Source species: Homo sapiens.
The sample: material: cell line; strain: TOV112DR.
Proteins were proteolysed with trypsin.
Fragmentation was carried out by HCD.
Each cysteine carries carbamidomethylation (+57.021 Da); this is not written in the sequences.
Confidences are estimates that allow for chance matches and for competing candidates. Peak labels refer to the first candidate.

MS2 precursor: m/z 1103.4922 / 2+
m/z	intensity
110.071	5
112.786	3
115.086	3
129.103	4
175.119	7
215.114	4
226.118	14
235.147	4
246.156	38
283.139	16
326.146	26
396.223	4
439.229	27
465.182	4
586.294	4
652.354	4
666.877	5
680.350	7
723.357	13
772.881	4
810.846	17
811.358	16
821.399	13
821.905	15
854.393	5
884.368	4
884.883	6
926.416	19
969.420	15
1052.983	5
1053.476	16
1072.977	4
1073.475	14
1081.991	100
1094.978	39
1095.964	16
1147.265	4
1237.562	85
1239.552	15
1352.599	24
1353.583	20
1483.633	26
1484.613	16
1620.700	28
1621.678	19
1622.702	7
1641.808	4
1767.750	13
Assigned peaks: 110.071 is imm. H, 175.119 is y1, 226.118 is internal PQ, 246.156 is y2, 326.146 is b3, 439.229 is b4, 586.294 is b5, 723.357 is b6, 810.846 is y14^2, 854.393 is b7, 884.368 is y15^2, 969.420 is b8, 1053.476 is y9, 1094.978 is prec-17^2, 1237.562 is y11, 1352.599 is y12, 1483.633 is y13, 1620.700 is y14, 1767.750 is y15
Proposed peptides:
1. (carb)-GPQLFHMDPSGTFVQCDAR (0.99)
Mods: carbamylation on the N-terminus | Formula: C94H140N28O30S2 | Theoretical neutral mass: 2204.9732 Da | Precursor error: -1.5 ppm | Share of listed intensity explained: 54% | Bond coverage: 9 of 18 | Protein: Proteasome subunit alpha type-5 (PSMA5, P28066) | Taxon: Homo sapiens | Residues the ladder does not order: G1-Q3, P9-S10, G11-D17